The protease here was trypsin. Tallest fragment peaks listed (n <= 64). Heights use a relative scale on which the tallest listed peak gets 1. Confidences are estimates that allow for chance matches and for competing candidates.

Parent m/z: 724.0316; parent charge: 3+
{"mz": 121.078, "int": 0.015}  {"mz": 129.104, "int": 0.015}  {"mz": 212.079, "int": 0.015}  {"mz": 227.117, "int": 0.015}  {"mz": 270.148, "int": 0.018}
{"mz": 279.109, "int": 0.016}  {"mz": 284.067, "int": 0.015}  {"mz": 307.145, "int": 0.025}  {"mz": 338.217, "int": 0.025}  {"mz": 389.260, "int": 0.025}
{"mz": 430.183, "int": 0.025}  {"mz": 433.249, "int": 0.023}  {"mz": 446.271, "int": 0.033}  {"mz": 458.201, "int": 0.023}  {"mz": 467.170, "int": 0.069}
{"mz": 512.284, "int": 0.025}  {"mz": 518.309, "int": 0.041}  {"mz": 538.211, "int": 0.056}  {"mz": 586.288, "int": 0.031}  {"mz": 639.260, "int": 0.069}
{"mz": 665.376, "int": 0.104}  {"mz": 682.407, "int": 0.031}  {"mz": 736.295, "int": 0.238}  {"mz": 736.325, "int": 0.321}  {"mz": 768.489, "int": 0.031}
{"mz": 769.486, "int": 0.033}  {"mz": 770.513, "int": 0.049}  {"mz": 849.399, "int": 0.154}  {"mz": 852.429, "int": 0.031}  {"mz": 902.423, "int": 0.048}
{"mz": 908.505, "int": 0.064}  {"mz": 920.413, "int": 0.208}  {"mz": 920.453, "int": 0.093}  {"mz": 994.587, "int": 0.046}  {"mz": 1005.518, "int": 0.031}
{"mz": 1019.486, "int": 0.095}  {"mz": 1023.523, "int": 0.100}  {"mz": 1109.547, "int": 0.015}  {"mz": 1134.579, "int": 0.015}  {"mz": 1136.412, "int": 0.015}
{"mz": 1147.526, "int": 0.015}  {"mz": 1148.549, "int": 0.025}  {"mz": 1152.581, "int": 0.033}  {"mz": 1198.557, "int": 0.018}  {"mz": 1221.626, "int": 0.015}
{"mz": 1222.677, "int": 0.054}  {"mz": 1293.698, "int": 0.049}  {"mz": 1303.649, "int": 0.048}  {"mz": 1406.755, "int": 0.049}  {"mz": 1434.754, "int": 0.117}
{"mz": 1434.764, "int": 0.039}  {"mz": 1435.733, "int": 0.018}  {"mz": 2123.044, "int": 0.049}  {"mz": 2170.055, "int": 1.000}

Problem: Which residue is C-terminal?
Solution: The residue is lysine (K).

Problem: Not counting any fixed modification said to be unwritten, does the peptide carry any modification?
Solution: The answer is yes: carbamidomethylation on C16 and carbamidomethylation on C17.

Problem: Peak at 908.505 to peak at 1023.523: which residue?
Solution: Spacing 115.018 -> aspartate (D), residue mass 115.027.

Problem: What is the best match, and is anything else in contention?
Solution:
1. RFLTFKDDQVALPTAC[+57.0215]C[+57.0215]K 0.99

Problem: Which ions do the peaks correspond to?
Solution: y(6)+ (736.325), y(7)+ (849.399), b(5)+ (665.376), b(8)+ (1023.523), y(9)+ (1019.486), y(3)+ (467.170), y(5)+ (639.260), b(7)+ (908.505), y(4)+ (538.211), y(8)-H2O+ (902.423), b(4)+ (518.309), b(12)+ (1434.764), b(8)-H2O+ (1005.518), a(3)+ (389.260), y(2)+ (307.145), y(1)-H2O+ (129.104), b(9)-NH3+ (1134.579)